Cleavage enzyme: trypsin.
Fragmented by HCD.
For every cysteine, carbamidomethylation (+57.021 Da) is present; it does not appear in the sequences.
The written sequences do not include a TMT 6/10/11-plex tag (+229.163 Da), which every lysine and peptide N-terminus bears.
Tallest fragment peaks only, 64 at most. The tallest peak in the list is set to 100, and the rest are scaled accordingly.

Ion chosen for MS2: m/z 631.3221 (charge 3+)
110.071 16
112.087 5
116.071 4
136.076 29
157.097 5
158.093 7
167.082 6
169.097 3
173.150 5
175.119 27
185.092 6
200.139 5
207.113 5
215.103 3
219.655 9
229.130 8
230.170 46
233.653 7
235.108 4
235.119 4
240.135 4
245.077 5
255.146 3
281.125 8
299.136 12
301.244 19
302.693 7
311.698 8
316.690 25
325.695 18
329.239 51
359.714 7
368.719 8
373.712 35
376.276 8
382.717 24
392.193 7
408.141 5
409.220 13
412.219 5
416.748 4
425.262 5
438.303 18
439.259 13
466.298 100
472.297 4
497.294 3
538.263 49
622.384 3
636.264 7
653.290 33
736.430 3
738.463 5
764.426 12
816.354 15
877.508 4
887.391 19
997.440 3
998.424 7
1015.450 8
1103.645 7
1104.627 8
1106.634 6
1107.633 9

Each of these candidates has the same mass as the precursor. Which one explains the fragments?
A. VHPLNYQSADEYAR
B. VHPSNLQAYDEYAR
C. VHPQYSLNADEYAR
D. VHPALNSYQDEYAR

Answer: B, VHPSNLQAYDEYAR. Compare the matched b and y ions: 7 for A, 15 for B, 7 for C and 7 for D.

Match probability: 0.99
Fragment ions:
imm(H): 110.071
imm(R-NH3): 112.087
imm(Y): 136.076
internal PS-CO: 157.097
y1-NH3: 158.093
internal PS-H2O: 167.082
y1: 175.119
internal PS: 185.092
internal AY-CO: 207.113
y2-NH3: 229.130
intact tag: 230.170
b2(2+): 233.653
internal AY: 235.108
internal HP: 235.119
internal DE: 245.077
internal PSN-H2O: 281.125
internal PSN: 299.136
a1: 301.244
b4-H2O(2+): 316.690
b4(2+): 325.695
b1: 329.239
b5-H2O(2+): 373.712
b5(2+): 382.717
y3-NH3: 392.193
internal YDE: 408.141
y3: 409.220
internal PSNL: 412.219
a2: 438.303
b6(2+): 439.259
b2: 466.298
y4: 538.263
y5-NH3: 636.264
y5: 653.290
a5: 736.430
b5: 764.426
y6: 816.354
b6: 877.508
y7: 887.391
y8-H2O: 997.440
y8-NH3: 998.424
y8: 1015.450